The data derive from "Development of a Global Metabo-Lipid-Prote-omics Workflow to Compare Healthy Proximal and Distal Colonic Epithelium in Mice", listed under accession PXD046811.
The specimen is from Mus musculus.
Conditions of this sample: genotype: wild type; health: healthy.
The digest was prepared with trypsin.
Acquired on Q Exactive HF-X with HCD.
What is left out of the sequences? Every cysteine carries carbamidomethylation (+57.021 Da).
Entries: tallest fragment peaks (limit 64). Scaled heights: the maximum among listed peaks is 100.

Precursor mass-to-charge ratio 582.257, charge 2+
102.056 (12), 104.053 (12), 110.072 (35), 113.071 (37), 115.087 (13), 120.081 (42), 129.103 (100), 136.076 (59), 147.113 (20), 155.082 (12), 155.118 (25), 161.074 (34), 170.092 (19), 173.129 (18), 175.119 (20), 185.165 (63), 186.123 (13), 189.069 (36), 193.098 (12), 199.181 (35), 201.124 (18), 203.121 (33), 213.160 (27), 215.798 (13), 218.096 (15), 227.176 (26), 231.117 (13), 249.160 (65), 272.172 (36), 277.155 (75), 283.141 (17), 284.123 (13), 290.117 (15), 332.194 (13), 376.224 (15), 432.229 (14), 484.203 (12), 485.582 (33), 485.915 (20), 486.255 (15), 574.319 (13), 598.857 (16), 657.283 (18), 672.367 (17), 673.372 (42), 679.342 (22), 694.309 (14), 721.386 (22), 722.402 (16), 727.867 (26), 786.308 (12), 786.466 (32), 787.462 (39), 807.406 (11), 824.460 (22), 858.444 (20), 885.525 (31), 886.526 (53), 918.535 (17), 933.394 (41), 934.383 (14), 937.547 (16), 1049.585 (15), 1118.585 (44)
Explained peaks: 102.056 = Imm-E | 104.053 = Imm-M | 120.081 = Imm-F | 136.076 = Imm-Y | 175.119 = y1 | 203.121 = a2 | 231.117 = b2 | 657.283 = y5 | 933.394 = y7
Candidate: VMFEYMMGR (90%)
Intensity explained: 15%; Backbone bonds with an ion: 3 of 8; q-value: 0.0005; Measured neutral mass: 1162.499 Da